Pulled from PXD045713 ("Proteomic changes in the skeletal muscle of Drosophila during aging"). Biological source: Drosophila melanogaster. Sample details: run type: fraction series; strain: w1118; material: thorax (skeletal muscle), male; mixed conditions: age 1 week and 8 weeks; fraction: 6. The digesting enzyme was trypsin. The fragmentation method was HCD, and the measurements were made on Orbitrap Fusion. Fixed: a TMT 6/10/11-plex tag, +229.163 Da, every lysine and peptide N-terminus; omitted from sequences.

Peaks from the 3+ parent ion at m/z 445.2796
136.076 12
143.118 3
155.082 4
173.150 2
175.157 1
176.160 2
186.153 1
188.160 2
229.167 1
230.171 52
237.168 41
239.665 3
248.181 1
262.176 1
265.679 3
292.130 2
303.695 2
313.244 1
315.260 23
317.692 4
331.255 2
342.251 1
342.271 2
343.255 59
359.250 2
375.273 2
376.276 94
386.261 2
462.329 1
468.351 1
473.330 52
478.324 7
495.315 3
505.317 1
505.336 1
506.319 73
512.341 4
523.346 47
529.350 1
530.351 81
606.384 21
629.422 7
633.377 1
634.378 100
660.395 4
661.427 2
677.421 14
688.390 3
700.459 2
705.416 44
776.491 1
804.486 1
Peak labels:
  136.076 imm Y
  155.082 int GP
  230.171 whole tag
  237.168 y2 2+
  265.679 y3 2+
  292.130 int YQ
  315.260 a1
  343.255 b1
  359.250 y1-NH3
  376.276 y1
  473.330 y2
  478.324 a2
  506.319 b2
  512.341 y3-H2O
  530.351 y3
  606.384 a3
  629.422 y4
  634.378 b3
  677.421 a4
  688.390 b4-NH3
  700.459 y5
  705.416 b4
  776.491 a5
  804.486 b5
Likeliest peptide: IYQAVGPK
Reliability: 99%
Other contenders: none in contention
Modified residues: only the fixed ones | Theoretical neutral mass: 1332.8171 Da | Matched intensity: 88% | Bonds covered: 7 of 7 | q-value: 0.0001 | Order not shown by the fragments: none